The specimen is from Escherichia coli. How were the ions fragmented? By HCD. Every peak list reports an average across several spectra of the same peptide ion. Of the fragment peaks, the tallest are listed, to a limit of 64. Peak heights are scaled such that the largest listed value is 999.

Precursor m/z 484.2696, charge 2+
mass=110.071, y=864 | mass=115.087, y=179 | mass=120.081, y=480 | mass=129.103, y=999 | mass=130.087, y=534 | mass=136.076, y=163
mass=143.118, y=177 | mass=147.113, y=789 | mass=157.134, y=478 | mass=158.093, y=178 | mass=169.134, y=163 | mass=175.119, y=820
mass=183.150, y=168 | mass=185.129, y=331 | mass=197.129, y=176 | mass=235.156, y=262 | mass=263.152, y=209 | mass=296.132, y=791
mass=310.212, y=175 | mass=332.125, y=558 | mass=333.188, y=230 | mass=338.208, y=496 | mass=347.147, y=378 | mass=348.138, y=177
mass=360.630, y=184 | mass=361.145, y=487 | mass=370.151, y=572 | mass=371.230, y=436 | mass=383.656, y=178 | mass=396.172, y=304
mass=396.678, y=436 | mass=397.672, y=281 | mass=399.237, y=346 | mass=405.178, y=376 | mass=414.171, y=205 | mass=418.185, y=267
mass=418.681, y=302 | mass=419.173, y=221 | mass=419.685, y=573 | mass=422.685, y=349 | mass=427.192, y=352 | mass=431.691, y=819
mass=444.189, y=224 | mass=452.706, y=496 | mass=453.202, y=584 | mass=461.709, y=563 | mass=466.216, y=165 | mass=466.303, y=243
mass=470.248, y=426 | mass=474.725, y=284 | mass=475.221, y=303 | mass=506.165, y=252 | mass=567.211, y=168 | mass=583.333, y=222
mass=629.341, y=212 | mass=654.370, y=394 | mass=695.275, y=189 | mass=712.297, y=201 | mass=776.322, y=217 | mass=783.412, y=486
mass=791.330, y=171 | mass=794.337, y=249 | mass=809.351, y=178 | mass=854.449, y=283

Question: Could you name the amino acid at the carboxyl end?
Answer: The residue is arginine (R).

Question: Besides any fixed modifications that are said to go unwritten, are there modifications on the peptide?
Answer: No, none.

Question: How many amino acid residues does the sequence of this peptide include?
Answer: Its length is 9 residues.

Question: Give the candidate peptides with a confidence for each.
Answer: LAEALHASR
Assignment confidence: very strong, 99%
Other possibilities: none

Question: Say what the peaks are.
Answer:
y(1)	175.119
y(3)	333.188
y(4)	470.248
y(5)	583.333
y(6)	654.370
y(7)	783.412
y(8)	854.449
b(2)	185.129
y(1)-NH3	158.093
a(2)	157.134
internal-HAS	296.132
imm H	110.071

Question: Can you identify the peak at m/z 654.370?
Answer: m/z 654.370 is assigned as y(6), that is, the last 6 residues (ALHASR), charge 1+.

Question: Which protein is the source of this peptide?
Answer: Lysine-sensitive aspartokinase 3 (lysC, P08660), residues 208 to 216.

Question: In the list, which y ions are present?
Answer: y1, y3, y4, y5, y6, y7 and y8.